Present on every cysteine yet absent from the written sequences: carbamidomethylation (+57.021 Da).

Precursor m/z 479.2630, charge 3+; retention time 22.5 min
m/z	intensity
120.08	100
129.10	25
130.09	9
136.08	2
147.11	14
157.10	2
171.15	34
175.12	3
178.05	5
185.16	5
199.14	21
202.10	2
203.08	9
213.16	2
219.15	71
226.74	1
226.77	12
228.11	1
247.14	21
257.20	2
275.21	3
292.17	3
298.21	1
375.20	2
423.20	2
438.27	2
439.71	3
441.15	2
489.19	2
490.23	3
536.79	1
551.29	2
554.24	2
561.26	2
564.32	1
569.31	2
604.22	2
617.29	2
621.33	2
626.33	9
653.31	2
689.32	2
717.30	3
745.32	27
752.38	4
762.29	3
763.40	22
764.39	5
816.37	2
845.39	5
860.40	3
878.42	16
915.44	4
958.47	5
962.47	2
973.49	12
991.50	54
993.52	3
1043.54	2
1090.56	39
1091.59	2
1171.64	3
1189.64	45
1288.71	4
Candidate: FVVVLDHGMYKK [0.99]
Calculated monoisotopic mass: 1434.7693 Da | Share of listed intensity explained: 81% | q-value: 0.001 | Neutral mass: 1434.767 Da | Termini: one end was not made by the enzyme | Order taken from the database: none
Peak assignments:
120.08	100	F immonium
129.10	25	y1-H2O
130.09	9	y1-NH3
136.08	2	Y immonium
147.11	14	y1
157.10	2	?
171.15	34	internal-VV-CO
175.12	3	?
178.05	5	?
185.16	5	internal-VL-CO
199.14	21	internal-VV
202.10	2	?
203.08	9	?
213.16	2	internal-VL
219.15	71	a2
226.74	1	?
226.77	12	?
228.11	1	?
247.14	21	b2
257.20	2	y2-H2O
275.21	3	y2
292.17	3	internal-YK
298.21	1	internal-VVV
375.20	2	?
423.20	2	internal-LDHG
438.27	2	y3
439.71	3	y7++
441.15	2	internal-DHGM
489.19	2	internal-HGMY
490.23	3	?
536.79	1	y9-H2O++
551.29	2	?
554.24	2	?
561.26	2	?
564.32	1	?
569.31	2	y4
604.22	2	?
617.29	2	?
621.33	2	?
626.33	9	y5
653.31	2	?
689.32	2	?
717.30	3	?
745.32	27	?
752.38	4	?
762.29	3	?
763.40	22	y6
764.39	5	?
816.37	2	?
845.39	5	?
860.40	3	y7-H2O
878.42	16	y7
915.44	4	?
958.47	5	?
962.47	2	?
973.49	12	y8-H2O
991.50	54	y8
993.52	3	?
1043.54	2	?
1090.56	39	y9
1091.59	2	?
1171.64	3	y10-H2O
1189.64	45	y10
1288.71	4	y11

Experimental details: Conditions of this sample: material: venom (pooled per species); extract: in-solution tryptic digest (FASP); setting: wild-caught, Amazon rainforest. The proteins underwent trypsin digestion. Spectrometer: Orbitrap Exploris 480.